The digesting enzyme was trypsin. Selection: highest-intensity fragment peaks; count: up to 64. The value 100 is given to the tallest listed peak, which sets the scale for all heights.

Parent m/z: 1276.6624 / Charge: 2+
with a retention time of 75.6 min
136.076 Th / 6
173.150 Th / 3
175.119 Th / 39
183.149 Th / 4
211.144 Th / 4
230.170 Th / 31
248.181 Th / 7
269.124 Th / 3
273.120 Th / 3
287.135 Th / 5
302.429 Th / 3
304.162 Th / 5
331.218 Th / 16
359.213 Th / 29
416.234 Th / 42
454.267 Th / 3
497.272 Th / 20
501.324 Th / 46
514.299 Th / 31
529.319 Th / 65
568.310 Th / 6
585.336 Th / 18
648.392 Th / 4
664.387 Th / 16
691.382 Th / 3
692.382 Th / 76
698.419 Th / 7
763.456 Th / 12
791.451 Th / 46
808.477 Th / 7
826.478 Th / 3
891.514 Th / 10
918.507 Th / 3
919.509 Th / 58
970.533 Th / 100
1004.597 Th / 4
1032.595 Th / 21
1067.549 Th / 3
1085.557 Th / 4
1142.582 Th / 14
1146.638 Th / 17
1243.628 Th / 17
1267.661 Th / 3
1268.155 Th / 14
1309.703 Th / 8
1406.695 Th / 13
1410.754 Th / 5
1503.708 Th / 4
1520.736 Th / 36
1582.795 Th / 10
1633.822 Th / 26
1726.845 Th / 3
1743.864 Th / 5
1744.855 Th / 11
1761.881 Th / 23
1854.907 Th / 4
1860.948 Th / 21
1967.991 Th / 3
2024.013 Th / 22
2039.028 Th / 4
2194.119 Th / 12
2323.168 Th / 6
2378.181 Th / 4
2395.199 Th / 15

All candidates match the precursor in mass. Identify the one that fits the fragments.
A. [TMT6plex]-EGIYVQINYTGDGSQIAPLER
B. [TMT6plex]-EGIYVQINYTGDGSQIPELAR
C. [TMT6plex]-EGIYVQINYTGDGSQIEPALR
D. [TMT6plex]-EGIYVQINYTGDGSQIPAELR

A; [TMT6plex]-EGIYVQINYTGDGSQIAPLER. For the b and y ions, the match counts are 32 for A, 30 for B, 30 for C and 30 for D.

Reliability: very high
What each peak is: [(136.08, "Imm-Y"), (175.12, "y1"), (183.15, "internal-PL-28"), (211.14, "internal-PL"), (230.17, "cleaved tag"), (273.12, "internal-GSQ"), (287.14, "y2-17"), (304.16, "y2"), (331.22, "a1"), (359.21, "b1"), (416.23, "b2"), (497.27, "y4-17"), (501.32, "a3"), (514.30, "y4"), (529.32, "b3"), (568.31, "y5-17"), (585.34, "y5"), (664.39, "a4"), (692.38, "b4"), (698.42, "y6"), (763.46, "a5"), (791.45, "b5"), (826.48, "y7"), (891.51, "a6"), (919.51, "b6"), (970.53, "y9"), (1004.60, "a7"), (1032.60, "b7"), (1067.55, "y10-18"), (1085.56, "y10"), (1142.58, "y11"), (1146.64, "b8"), (1243.63, "y12"), (1267.66, "prec-18(2+)"), (1268.16, "prec-17(2+)"), (1309.70, "b9"), (1406.70, "y13"), (1410.75, "b10"), (1503.71, "y14-17"), (1520.74, "y14"), (1582.80, "b12"), (1633.82, "y15"), (1726.85, "b14"), (1743.86, "y16-18"), (1744.86, "y16-17"), (1761.88, "y16"), (1854.91, "b15"), (1860.95, "y17"), (1967.99, "b16"), (2024.01, "y18"), (2039.03, "b17"), (2194.12, "y20")]